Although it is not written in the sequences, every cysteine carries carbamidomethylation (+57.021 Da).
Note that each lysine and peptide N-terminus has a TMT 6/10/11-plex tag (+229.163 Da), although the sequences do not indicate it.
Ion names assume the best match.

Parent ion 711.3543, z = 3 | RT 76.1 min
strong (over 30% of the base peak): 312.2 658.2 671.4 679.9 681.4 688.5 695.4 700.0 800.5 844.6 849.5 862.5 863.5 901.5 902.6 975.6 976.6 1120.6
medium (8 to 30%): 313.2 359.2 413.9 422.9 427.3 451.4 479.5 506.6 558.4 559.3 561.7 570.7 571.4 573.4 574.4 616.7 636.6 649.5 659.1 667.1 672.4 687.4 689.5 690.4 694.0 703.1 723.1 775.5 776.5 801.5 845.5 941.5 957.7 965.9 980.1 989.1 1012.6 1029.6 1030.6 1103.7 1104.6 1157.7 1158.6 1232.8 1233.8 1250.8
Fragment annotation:
mz,ion
312.2,y2
862.5,b6
975.6,b7
901.5,y7
800.5,y6
671.4,y5
863.5,b6 isotope
688.5,b4
844.6,b13-H2O++ or b6-H2O
1103.7,b8
558.4,y4
667.1,b10++
1029.6,y8
723.1,y12++
801.5,y6 isotope
672.4,y5 isotope
1030.6,y8 isotope
689.5,b4 isotope
616.7,b9++
775.5,b5
559.3,y4 isotope
957.7,b7-H2O
1012.6,y8-NH3
427.3,y3
573.4,b3
1157.7,y9
359.2,b1
451.4,y7++
776.5,b5 isotope
Best candidate: ETLDSSLQQTELMDHR
Est. probability: 99%
Modifications: only the fixed ones | Monoisotopic mass: 2131.0418 Da | Explained intensity: 47% | Cleavages seen: 13 of 15 | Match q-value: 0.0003 | Protein's organism: Homo sapiens | Residues the ladder does not order: T2-L3, H15-R16

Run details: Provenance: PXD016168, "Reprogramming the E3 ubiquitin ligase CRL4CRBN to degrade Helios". Sample organism: Homo sapiens. Conditions of this sample: run type: fraction series; strain: Jurkat; material: cells; health: T-cell acute lymphoblastic leukemia cell line; time: 4 hours; tmt channels: vehicle (DMSO) x3, ALV1 1 µM, ALV2 1 µM; fraction: 18. The protease used was trypsin. Note that the data were acquired on Orbitrap Fusion Lumos with CID fragmentation. MS2 resolution: low (0.5 m/z tolerance).